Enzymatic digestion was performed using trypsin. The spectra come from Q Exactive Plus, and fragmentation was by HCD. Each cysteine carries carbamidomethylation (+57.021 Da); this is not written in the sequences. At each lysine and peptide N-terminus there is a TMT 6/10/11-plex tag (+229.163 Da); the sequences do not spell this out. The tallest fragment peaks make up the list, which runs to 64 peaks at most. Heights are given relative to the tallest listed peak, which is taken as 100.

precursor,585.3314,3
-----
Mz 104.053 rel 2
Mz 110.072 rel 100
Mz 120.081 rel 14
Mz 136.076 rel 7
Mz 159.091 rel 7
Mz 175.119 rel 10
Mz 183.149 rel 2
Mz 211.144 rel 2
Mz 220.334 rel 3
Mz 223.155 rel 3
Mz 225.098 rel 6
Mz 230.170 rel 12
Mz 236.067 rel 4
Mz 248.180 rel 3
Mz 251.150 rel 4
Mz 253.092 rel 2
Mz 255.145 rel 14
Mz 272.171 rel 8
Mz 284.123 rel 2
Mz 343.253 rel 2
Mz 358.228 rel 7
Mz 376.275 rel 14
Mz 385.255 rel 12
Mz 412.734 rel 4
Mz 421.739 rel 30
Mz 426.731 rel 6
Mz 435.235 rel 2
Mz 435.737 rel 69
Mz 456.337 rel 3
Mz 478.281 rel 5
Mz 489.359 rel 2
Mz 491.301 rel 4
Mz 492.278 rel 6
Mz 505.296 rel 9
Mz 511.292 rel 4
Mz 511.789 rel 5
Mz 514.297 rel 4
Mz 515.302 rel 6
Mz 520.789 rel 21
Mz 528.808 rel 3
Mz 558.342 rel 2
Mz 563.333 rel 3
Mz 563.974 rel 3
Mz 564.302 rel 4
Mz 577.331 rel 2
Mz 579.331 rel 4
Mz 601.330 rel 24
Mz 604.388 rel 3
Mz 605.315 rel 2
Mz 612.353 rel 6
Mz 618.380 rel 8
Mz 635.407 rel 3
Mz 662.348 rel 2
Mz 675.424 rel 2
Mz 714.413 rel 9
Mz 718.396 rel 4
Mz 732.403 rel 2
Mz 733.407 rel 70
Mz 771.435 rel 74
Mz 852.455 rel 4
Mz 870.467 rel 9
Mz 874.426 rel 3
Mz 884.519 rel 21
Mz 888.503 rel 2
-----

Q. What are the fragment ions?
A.
mz,ion
110.072,imm H
120.081,imm F
175.119,y1
183.149,int(LP-CO)
211.144,int(LP)
223.155,int(HL-CO)
225.098,int(DH-CO)
230.170,intact tag
251.150,int(HL)
253.092,int(DH)
255.145,y2-NH3
272.171,y2
358.228,b1
385.255,y3
426.731,b5-H2O++
435.737,b5++
492.278,b6++
505.296,b2
511.292,y9++
511.789,b7-H2O++
514.297,y4
520.789,b7++
577.331,b8++
579.331,precursor-H2O+++
601.330,y5
618.380,b3
714.413,y6
733.407,b4
771.435,y7
852.455,b5-H2O
870.467,b5
884.519,y8

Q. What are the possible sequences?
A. QFLDHLGISELPR [confident]

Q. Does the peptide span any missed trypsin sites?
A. Zero missed sites.

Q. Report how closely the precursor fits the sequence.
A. Theoretical m/z 585.3315; mass error -0.1 ppm.

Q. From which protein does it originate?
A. CRISPR-associated helicase/endonuclease Cas3 (DQK91_21330, A0A6P1ZAP1), residues 132 to 144; the same sequence is also encoded elsewhere (other genes: 1).